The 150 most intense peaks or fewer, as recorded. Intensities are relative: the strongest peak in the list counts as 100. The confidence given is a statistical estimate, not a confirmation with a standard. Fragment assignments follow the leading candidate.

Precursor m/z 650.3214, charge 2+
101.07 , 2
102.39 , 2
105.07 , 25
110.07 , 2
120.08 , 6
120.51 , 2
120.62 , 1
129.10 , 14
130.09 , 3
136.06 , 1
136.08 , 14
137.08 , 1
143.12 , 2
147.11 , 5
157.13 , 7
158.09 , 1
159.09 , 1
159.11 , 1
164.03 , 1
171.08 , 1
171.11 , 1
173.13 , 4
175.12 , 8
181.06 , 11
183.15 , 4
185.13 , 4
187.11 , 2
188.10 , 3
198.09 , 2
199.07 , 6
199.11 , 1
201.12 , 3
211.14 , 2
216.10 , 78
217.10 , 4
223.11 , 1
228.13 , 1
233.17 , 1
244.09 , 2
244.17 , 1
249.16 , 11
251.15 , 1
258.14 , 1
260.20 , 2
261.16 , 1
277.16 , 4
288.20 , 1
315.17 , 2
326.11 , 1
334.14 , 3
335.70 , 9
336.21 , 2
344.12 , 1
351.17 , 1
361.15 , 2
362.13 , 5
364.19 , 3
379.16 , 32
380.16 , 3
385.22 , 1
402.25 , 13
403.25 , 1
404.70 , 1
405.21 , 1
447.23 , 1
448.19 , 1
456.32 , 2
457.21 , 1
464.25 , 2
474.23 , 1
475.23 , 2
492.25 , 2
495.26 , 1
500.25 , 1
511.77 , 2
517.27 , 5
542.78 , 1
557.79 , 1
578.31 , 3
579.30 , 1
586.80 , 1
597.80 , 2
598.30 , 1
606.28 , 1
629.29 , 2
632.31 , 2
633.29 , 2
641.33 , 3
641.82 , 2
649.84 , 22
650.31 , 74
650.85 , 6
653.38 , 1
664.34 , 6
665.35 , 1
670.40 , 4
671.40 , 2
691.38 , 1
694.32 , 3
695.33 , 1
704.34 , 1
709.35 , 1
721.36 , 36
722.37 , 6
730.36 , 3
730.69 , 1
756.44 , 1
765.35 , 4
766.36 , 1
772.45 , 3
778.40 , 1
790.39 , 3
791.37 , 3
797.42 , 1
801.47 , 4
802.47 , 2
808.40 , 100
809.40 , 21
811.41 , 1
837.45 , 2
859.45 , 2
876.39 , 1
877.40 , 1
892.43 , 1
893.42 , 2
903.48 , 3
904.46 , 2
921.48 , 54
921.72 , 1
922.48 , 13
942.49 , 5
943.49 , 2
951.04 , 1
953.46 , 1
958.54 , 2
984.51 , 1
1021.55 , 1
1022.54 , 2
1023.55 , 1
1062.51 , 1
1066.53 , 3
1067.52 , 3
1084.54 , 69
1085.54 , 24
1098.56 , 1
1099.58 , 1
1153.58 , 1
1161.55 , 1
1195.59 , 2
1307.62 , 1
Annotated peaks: 175.12: y1 +R; 288.20: y2 +L; 402.25: y3 +N; 517.27: y4 +D; 664.34: y5 +F; 721.36: y6 +G; 808.40: y7 +S; 404.70: y7++; 921.48: y8 +L; 1084.54: y9 +Y; 542.78: y9++; 216.10: b2 +SQ; 379.16: b3 +Y; 492.25: b4 +L; 158.09: y1-NH3; 385.22: y3-NH3; 500.25: y4-NH3; 704.34: y6-NH3; 790.39: y7-H2O; 791.37: y7-NH3; 903.48: y8-H2O; 904.46: y8-NH3; 1066.53: y9-H2O; 1067.52: y9-NH3; 597.80: y10-H2O++; 198.09: b2-H2O; 199.07: b2-NH3; 361.15: b3-H2O; 362.13: b3-NH3; 474.23: b4-H2O; 188.10: a2; 351.17: a3; 464.25: a4; 173.13: int LS-CO; 201.12: int LS; 228.13: int NL; 249.16: int YL-CO; 277.16: int YL; 364.19: int YLS; 405.21: int QYL; 101.07: Q immonium; 120.08: F immonium; 136.08: Y immonium; 137.08: Y immonium isotope; 217.10: b2 isotope; 380.16: b3 isotope; 403.25: y3 isotope; 598.30: y10-H2O++ isotope; 722.37: y6 isotope; 809.40: y7 isotope; 922.48: y8 isotope; 1085.54: y9 isotope
Candidate: SQYLSGFDNLR
Certainty: confident, 99%
Mods: none
Mass error: +2.1 ppm
Share of listed intensity explained: 64%
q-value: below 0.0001
Measured neutral mass: 1298.628 Da

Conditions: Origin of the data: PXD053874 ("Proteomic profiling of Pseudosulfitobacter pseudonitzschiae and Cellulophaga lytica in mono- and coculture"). Organisms in this study: Cellulophaga lytica and Pseudosulfitobacter pseudonitzschiae. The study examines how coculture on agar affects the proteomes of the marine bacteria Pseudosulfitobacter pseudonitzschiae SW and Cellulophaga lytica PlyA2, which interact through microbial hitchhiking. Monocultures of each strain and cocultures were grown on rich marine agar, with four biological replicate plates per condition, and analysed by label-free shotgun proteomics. Peptides were produced with trypsin as the protease. Tandem mass spectra were obtained on Orbitrap Exploris 480 by means of HCD fragmentation.